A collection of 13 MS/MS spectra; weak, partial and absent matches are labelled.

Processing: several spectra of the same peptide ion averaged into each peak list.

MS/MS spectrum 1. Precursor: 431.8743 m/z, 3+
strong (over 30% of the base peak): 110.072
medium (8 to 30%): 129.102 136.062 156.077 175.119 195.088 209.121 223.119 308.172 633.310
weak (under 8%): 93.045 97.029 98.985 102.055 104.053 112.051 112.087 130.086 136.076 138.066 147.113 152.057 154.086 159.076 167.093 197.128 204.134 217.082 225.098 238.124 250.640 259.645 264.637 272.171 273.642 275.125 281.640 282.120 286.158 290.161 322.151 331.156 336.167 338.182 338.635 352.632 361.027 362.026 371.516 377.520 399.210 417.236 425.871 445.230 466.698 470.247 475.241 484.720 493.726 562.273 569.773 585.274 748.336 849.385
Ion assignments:
338.18  y2
475.24  y3
238.12  y3(2+)
562.27  y4
281.64  y4(2+)
633.31  y5
748.34  y6
849.39  y7
493.73  y8(2+)
195.09  b2
308.17  b3
445.23  b4
223.12  b4(2+)
273.64  b5(2+)
331.16  b6(2+)
484.72  y8-H2O(2+)
569.77  y10-H2O(2+)
290.16  b3-H2O
264.64  b5-H2O(2+)
322.15  b6-H2O(2+)
167.09  a2
417.24  a4
425.87  precursor-H2O(3+)
159.08  int. AS
217.08  int. TD
225.10  int. SH
110.07  imm(H)
112.09  imm(R-NH3)
136.08  imm(Y)
Sequence: HGLHTDASHRY
Posterior probability: 99%
PTMs: none
Order not fixed by the main ion series: H1-G2, R10-Y11

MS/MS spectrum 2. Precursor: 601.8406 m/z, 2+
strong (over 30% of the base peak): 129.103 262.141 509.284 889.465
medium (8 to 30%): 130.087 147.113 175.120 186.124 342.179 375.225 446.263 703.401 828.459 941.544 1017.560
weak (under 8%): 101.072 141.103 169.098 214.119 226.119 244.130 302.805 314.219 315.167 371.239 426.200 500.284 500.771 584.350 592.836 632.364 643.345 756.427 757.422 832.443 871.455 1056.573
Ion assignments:
147.11  y1
262.14  y2
375.23  y3
446.26  y4
632.36  y6
703.40  y7
832.44  y8
889.47  y9
1017.56  y10
509.28  y10(2+)
186.12  b2
314.22  b3
371.24  b4
500.28  b5
757.42  b8
828.46  b9
941.54  b10
1056.57  b11
129.10  y1-H2O
130.09  y1-NH3
244.13  y2-H2O
871.46  y9-H2O
500.77  y10-NH3(2+)
169.10  b2-NH3
592.84  precursor-H2O(2+)
315.17  int. KGE
Sequence: GKKGEASVAIDK
Posterior probability: 99%
PTMs: none
Order not fixed by the main ion series: G1-K2, S7-V8

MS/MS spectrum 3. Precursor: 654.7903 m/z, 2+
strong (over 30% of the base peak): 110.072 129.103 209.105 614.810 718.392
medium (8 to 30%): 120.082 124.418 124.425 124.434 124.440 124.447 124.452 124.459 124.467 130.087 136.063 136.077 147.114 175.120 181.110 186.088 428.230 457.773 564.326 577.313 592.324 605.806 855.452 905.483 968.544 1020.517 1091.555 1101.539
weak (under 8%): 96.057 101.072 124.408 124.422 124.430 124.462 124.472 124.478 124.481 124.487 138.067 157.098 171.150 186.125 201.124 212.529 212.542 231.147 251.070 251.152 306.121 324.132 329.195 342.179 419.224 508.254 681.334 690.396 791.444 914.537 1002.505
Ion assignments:
175.12  y1
329.20  y3
577.31  y5
690.40  y6
791.44  y7
905.48  y8
1020.52  y9
1091.56  y10
1002.51  y9-H2O
605.81  precursor-H3PO4(2+)
110.07  imm(H)
120.08  imm(F)
Sequence: H(+79.97)ADNTLTFGPR
Posterior probability: 99%
PTMs: phosphorylation on H1
Order not fixed by the main ion series: T7-F8, G9-P10

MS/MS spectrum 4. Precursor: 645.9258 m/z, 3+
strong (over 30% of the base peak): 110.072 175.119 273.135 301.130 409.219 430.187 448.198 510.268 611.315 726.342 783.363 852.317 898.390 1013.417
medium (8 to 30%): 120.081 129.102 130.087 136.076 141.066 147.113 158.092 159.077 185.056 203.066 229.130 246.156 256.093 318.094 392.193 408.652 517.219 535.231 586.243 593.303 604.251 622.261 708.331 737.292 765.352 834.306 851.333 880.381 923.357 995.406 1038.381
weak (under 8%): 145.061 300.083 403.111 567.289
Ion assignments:
175.12  y1
246.16  y2
409.22  y3
510.27  y4
611.32  y5
726.34  y6
783.36  y7
898.39  y8
1013.42  y9
301.13  b2
448.20  b3
535.23  b4
622.26  b5
737.29  b6
852.32  b7
923.36  b8
1038.38  b9
158.09  y1-NH3
229.13  y2-NH3
593.30  y5-H2O
708.33  y6-H2O
765.35  y7-H2O
880.38  y8-H2O
995.41  y9-H2O
430.19  b3-H2O
517.22  b4-H2O
604.25  b5-H2O
834.31  b7-H2O
273.14  a2
185.06  int. SN(+0.98)-H2O
203.07  int. SN(+0.98)
300.08  int. SN(+0.98)D-H2O
318.09  int. SN(+0.98)D
403.11  int. DDGD
110.07  imm(H)
120.08  imm(F)
136.08  imm(Y)
Sequence: HYFSSN(+0.98)DADDGDTTYAR
Posterior probability: 99%
PTMs: deamidation on N6
Order not fixed by the main ion series: H1-Y2

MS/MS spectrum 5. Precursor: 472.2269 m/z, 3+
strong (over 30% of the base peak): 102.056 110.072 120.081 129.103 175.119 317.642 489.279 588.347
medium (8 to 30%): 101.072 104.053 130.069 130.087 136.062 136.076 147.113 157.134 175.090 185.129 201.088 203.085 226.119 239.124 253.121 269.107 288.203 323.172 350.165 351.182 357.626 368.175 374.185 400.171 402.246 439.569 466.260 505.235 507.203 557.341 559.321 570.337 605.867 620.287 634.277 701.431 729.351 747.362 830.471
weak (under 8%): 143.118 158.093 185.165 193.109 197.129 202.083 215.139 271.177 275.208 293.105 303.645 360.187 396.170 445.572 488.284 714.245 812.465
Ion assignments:
175.12  y1
288.20  y2
402.25  y3
489.28  y4
588.35  y5
701.43  y6
830.47  y7
269.11  b2
368.18  b3
293.11  b4(2+)
714.25  b5
357.63  b5(2+)
158.09  y1-NH3
271.18  y2-NH3
570.34  y5-H2O
812.47  y7-H2O
350.17  b3-H2O
439.57  precursor-H3PO4(3+)
202.08  int. SN
102.06  imm(E)
104.05  imm(M)
110.07  imm(H)
Sequence: HMVH(+79.97)ELVSNLR
Posterior probability: 99%
PTMs: phosphorylation on H4
Order not fixed by the main ion series: H1-M2

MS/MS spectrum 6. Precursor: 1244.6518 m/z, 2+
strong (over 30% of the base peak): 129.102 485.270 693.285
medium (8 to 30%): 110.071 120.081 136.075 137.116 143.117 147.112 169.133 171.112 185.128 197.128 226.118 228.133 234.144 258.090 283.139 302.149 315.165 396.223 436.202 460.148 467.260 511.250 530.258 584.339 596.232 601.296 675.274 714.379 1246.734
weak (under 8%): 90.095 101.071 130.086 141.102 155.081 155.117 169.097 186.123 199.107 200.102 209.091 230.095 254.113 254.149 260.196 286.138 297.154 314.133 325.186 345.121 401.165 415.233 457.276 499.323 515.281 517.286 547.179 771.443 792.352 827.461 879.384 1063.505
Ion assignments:
147.11  y1
234.14  y2
436.20  y4
596.23  y5
693.29  y6
792.35  y7
879.38  y8
1063.51  y10
171.11  b2
286.14  b3
485.27  b5
584.34  b6
827.46  b9
129.10  y1-H2O
130.09  y1-NH3
675.27  y6-H2O
396.22  b4-H2O
467.26  b5-H2O
143.12  a2
457.28  a5
169.13  int. VP-CO
185.13  int. AL
197.13  int. VP
230.10  int. PC(+57.02)-CO
258.09  int. PC(+57.02)
315.17  int. DKA
345.12  int. PC(+57.02)S
460.15  int. PC(+57.02)SD
547.18  int. PC(+57.02)SDS
Sequence: GIDKAVTAAVEELKALSVPC(+57.02)SDSK
Posterior probability: 99%
PTMs: carbamidomethylation on C20
Order not fixed by the main ion series: G1-I2, K4-A5, T7-A9, V10-K14, A15-L16, S21-D22

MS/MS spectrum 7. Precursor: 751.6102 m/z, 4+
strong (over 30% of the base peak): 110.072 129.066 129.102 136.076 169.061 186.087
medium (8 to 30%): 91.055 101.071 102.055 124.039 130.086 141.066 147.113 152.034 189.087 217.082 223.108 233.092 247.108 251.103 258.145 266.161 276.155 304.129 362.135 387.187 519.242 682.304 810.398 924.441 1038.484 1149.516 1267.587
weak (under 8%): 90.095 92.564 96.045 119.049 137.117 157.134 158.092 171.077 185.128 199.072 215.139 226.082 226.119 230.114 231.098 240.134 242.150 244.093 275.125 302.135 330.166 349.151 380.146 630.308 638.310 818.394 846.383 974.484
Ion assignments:
147.11  y1
276.16  y2
519.24  y4
682.30  y5
810.40  y6
924.44  y7
1038.48  y8
1267.59  y10
186.09  b2
349.15  b3
129.10  y1-H2O
130.09  y1-NH3
258.15  y2-H2O
387.19  y3-H2O
1149.52  y9-NH3
169.06  b2-NH3
158.09  a2
157.13  int. AL-CO
185.13  int. AL
189.09  int. SE-CO
199.07  int. SE-H2O
215.14  int. LT
217.08  int. SE
223.11  int. YS-CO
226.08  int. NE-H2O
230.11  int. TQ
231.10  int. TE
233.09  int. YS-H2O
242.15  int. LQ
244.09  int. NE
251.10  int. YS
266.16  int. HK
275.13  int. HH
302.14  int. TEA
330.17  int. SEL
362.14  int. YSE-H2O
380.15  int. YSE
101.07  imm(Q)
102.06  imm(E)
110.07  imm(H)
136.08  imm(Y)
Sequence: GQYSELQNHHKTEALTQNNKYNEEK
Posterior probability: 90%
PTMs: none
Order not fixed by the main ion series: G1-Q2, S4-L15, T16-Q17, N22-E23

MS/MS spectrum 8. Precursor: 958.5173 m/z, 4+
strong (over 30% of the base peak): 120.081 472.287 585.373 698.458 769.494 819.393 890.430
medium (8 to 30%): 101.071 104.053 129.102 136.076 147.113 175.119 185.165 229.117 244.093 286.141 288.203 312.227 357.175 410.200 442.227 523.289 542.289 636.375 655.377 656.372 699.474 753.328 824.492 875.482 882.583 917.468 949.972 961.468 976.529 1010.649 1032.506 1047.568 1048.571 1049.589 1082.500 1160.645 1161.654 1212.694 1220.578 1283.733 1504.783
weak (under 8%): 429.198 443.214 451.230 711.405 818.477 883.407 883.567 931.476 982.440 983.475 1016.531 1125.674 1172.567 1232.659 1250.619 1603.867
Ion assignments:
175.12  y1
472.29  y4
585.37  y5
698.46  y6
769.49  y7
882.58  y8
1010.65  y9
1125.67  y10
1212.69  y11
1283.73  y12
357.18  int. DQL
101.07  imm(Q)
104.05  imm(M)
120.08  imm(F)
Sequence: HPDTLLAARSGSPLVIGLGMGEN(+0.98)FIASDQLALLPVTR
Posterior probability: 80%
Runners-up: HPDTLLAAR(+0.98)SGSPLVIGLGMGENFIASDQLALLPVTR, probability 10%
Localization is not certain.

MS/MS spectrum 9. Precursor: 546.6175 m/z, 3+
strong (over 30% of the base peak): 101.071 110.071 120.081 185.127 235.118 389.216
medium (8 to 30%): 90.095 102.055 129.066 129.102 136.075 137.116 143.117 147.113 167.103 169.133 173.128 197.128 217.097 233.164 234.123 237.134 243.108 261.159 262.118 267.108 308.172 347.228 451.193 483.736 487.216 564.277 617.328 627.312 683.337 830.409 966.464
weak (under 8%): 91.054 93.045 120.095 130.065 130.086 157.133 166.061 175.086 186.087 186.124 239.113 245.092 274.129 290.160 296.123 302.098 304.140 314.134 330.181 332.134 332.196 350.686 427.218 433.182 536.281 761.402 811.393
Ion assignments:
147.11  y1
347.23  y3
761.40  y7
235.12  b2
451.19  b4
564.28  b5
129.10  y1-H2O
130.09  y1-NH3
304.14  b3-H2O
433.18  b4-H2O
217.10  b4-H2O(2+)
536.28  a5
296.12  int. PSE-H2O
302.10  int. GDE
314.13  int. PSE
427.22  int. PSEI
102.06  imm(E)
110.07  imm(H)
Sequence: HPSEIVN(+0.98)VGDEITVK
Posterior probability: 90%
PTMs: deamidation on N7
Order not fixed by the main ion series: H1-P2, S3-E4, V6-V8, G9-I12, T13-V14

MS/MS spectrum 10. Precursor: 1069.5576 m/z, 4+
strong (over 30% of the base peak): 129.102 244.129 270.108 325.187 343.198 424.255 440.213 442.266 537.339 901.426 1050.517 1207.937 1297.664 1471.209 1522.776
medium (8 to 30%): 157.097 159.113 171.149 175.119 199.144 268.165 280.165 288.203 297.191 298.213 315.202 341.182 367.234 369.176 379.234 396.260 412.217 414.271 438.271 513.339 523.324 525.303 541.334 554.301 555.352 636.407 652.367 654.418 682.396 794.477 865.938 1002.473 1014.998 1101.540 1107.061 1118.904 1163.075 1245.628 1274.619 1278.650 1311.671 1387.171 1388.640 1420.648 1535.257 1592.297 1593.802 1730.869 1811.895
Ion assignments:
175.12  y1
288.20  y2
901.43  y7
1002.47  y8
1101.54  y9
1297.66  y11
1522.78  y13
1593.80  y14
1730.87  y15
865.94  y15(2+)
1387.17  y24(2+)
1471.21  y26(2+)
1535.26  y27(2+)
1207.94  y33(3+)
1278.65  y35(3+)
1311.67  y36(3+)
157.10  b2
244.13  b3
343.20  b4
442.27  b5
541.33  b6
654.42  b7
325.19  b4-H2O
424.26  b5-H2O
523.32  b6-H2O
636.41  b7-H2O
129.10  a2
315.20  a4
414.27  a5
513.34  a6
171.15  int. VV-CO
199.14  int. VV
268.17  int. LPG
270.11  int. PGD
297.19  int. KPA
298.21  int. VVV
367.23  int. VLPG
369.18  int. PGDV
440.21  int. PGDVA
Sequence: GVSVVVLPGDVALKPAPEGATTHWYHAPQPVVTPEEEELR
Posterior probability: 90%
PTMs: none
Order not fixed by the main ion series: G1-V2, P8-L13, P15-A16, P17-Y25, P28-Q29, P30-V31, P34-E38

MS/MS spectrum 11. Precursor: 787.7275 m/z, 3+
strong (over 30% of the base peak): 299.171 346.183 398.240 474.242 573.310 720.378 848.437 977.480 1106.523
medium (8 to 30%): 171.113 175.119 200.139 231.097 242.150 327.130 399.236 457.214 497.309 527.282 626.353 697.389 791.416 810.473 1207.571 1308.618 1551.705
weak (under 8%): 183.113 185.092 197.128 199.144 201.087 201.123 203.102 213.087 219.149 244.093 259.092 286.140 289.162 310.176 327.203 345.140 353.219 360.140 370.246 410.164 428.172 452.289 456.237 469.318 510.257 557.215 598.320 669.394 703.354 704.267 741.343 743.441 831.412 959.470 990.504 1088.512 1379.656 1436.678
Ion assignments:
175.12  y1
289.16  y2
346.18  y3
474.24  y4
573.31  y5
720.38  y6
791.42  y7
848.44  y8
977.48  y9
1106.52  y10
1207.57  y11
1308.62  y12
1379.66  y13
1436.68  y14
1551.71  y15
171.11  b2
299.17  b3
398.24  b4
497.31  b5
626.35  b6
697.39  b7
810.47  b8
456.24  y4-H2O
457.21  y4-NH3
703.35  y6-NH3
831.41  y8-NH3
959.47  y9-H2O
1088.51  y10-H2O
370.25  a4
469.32  a5
669.39  a7
185.09  int. TT-H2O
199.14  int. VV
201.09  int. EA
203.10  int. TT
213.09  int. TE-H2O
231.10  int. TE
242.15  int. IQ
244.09  int. N(+0.98)GA
259.09  int. EE
286.14  int. IN(+0.98)G
327.20  int. QVV
345.14  int. N(+0.98)GAT
360.14  int. TEE
Sequence: GIQVVEAIN(+0.98)GATTEEGAFVQGNR
Posterior probability: 99%
PTMs: deamidation on N9
Order not fixed by the main ion series: G1-I2

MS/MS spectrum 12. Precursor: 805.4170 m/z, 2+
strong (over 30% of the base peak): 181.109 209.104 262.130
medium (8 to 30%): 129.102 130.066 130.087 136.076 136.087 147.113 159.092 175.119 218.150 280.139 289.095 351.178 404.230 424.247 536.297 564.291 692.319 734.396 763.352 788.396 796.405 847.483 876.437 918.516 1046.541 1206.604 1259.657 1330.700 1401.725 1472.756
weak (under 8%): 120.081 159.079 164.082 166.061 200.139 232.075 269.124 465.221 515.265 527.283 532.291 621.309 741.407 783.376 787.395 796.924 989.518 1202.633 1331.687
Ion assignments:
147.11  y1
218.15  y2
404.23  y3
532.29  y4
692.32  y5
763.35  y6
876.44  y7
989.52  y8
1046.54  y9
1202.63  y11
1259.66  y12
1330.70  y13
1401.73  y14
1472.76  y15
209.10  b2
280.14  b3
351.18  b4
465.22  b6
564.29  b7
621.31  b8
734.40  b9
847.48  b10
424.25  b10(2+)
918.52  b11
1206.60  b13
129.10  y1-H2O
130.09  y1-NH3
200.14  y2-H2O
515.27  y4-NH3
262.13  b3-H2O
181.11  a2
536.30  a7
796.41  precursor-H2O(2+)
232.08  int. AC(+57.02)
289.10  int. C(+57.02)Q
159.09  imm(W)
1331.69  y13 isotope
Sequence: HAAAGGVGLIAC(+57.02)QWAK
Posterior probability: 99%
PTMs: carbamidomethylation on C12
Order not fixed by the main ion series: none

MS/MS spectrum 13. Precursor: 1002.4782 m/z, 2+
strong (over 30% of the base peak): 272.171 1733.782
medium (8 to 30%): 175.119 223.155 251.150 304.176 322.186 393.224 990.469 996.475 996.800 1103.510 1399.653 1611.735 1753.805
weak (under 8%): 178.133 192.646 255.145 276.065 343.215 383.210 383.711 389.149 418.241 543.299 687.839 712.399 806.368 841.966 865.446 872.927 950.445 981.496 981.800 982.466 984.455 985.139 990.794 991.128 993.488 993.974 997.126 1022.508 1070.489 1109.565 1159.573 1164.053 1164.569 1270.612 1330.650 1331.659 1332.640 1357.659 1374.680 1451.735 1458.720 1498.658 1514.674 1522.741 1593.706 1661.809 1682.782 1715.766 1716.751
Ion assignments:
175.12  y1
418.24  y4
1070.49  y10
1270.61  y12
1399.65  y13
1514.67  y14
1611.74  y15
806.37  y15(2+)
1682.78  y16
1753.81  y17
251.15  b2
322.19  b3
393.22  b4
1593.71  y15-H2O
304.18  b3-H2O
223.16  a2
993.97  precursor-NH3(2+)
Sequence: HIAAPN(+0.98)ETVSTMGFEAATR
Posterior probability: 99%
PTMs: deamidation on N6
Order not fixed by the main ion series: H1-I2, T8-V9, S10-E15, A16-T18

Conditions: Sample: Escherichia coli. Fragmentation | HCD.